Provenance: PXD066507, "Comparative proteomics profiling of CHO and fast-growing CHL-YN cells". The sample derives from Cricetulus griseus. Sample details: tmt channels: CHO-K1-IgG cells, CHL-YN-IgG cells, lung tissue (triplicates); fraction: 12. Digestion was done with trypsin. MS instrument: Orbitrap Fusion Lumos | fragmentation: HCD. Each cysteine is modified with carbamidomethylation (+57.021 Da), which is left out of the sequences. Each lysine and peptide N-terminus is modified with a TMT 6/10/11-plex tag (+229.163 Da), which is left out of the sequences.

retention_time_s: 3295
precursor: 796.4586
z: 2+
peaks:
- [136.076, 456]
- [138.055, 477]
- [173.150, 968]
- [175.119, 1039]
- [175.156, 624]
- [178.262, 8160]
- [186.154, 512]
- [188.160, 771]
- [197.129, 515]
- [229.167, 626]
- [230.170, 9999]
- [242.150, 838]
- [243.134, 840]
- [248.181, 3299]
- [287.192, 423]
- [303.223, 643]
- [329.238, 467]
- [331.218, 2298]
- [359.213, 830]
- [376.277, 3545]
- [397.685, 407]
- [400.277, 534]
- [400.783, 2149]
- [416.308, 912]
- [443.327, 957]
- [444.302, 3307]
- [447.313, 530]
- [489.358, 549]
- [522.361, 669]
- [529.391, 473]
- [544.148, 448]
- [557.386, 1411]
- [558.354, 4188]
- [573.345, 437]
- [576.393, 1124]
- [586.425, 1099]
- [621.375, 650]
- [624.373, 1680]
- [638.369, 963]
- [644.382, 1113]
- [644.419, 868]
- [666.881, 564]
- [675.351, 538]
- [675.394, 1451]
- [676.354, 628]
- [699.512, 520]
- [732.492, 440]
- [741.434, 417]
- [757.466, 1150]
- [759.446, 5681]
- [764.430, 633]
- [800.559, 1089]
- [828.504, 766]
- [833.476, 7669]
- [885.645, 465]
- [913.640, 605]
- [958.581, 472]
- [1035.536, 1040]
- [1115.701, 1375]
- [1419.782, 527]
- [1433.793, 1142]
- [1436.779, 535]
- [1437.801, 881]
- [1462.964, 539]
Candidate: TLISDPCSIK
Estimated confidence: secure
Precursor mass error: -1.9 ppm
Intensity explained: 44%
Backbone bonds with an ion: 8 of 9
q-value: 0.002
Measured neutral mass: 1590.903 Da
Peak assignments:
230.170	intact tag
303.223	a1
331.218	b1
376.277	y1
416.308	a2
444.302	b2
489.358	y2
529.391	a3
557.386	b3
576.393	y3
644.419	b4
741.434	b5-H2O
759.446	b5
833.476	y5
1035.536	y7